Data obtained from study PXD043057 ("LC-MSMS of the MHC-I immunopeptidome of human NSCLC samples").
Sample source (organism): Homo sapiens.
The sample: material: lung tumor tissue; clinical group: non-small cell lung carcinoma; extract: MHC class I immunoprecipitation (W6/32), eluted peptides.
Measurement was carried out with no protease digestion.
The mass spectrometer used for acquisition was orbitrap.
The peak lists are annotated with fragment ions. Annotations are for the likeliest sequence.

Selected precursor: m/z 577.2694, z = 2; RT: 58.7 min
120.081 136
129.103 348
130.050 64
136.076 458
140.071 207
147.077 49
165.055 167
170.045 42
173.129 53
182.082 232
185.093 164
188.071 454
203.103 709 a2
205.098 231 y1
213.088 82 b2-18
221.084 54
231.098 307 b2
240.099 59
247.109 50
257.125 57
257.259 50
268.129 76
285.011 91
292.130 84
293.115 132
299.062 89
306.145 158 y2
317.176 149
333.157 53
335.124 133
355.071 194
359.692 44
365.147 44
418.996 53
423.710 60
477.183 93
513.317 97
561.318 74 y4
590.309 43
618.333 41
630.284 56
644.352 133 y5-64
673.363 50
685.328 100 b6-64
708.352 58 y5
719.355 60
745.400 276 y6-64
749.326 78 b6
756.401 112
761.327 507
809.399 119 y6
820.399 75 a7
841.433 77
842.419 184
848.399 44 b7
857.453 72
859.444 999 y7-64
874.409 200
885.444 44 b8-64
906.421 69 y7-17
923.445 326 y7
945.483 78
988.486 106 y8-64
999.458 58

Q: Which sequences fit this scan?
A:
- TENTM[Oxidation]RVTW [99%]

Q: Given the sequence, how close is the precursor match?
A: Theoretical m/z = 577.2690, thus error = +0.8 ppm.

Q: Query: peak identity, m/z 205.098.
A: That peak, m/z 205.098, is y1: the last residue (W), charge 1+.

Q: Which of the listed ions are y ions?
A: y1, y2, y4, y5, y6 and y7.

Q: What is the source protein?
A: Collagen alpha-1(XII) chain (COL12A1, Q99715), residues 1008 to 1016.